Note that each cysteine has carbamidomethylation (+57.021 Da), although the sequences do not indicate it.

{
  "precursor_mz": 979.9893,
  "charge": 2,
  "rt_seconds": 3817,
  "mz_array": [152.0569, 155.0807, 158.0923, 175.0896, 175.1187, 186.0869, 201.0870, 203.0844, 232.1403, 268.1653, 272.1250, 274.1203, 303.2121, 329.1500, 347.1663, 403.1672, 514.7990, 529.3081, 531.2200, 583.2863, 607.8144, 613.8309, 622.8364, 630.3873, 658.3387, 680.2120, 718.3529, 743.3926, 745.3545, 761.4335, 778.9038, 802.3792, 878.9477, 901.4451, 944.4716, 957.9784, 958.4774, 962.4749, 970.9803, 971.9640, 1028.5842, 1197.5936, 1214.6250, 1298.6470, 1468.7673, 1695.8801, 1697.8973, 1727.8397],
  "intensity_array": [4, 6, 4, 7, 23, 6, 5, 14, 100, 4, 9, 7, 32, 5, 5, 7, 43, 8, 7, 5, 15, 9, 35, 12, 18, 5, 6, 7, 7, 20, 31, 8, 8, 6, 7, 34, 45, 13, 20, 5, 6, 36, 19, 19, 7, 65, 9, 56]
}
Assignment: AMAEAGITPAQVTGTGRDGR
Probability: 0.99
Modified residues: none
Chemical formula: C79H135N27O29S
Calculated monoisotopic mass: 1957.9640 Da
Intensity explained: 55%
Source protein: Dihydrolipoyllysine-residue succinyltransferase component of 2-oxoglutarate dehydrogenase complex (sucB, Q5LXC8)
Protein positions: 212-231
Fragment ions:
y1: 175.1187
y2: 232.1403
y3: 347.1663
y7: 718.3529
y12: 1214.6250
y12(2+): 607.8144
y13(2+): 658.3387
y15(2+): 743.3926
y16(2+): 778.9038
y18(2+): 878.9477
y19(2+): 944.4716
b2: 203.0844
b3: 274.1203
b4: 403.1672
b6: 531.2200
b8: 745.3545
b14: 1298.6470
b18: 1727.8397
y1-17: 158.0923
y8-17: 802.3792
y9-17: 901.4451
y12-17: 1197.5936
y15-17: 1468.7673
a2: 175.0896
parent-18(2+): 970.9803
int AE: 201.0870
int AEA: 272.1250

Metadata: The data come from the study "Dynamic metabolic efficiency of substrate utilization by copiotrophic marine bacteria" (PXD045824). The study covers Alteromonas macleodii and Ruegeria pomeroyi DSS-3. Sample conditions: strain: DSS-3; material: cells; medium: acetate. Protease: trypsin. Analysis was carried out on Orbitrap Fusion.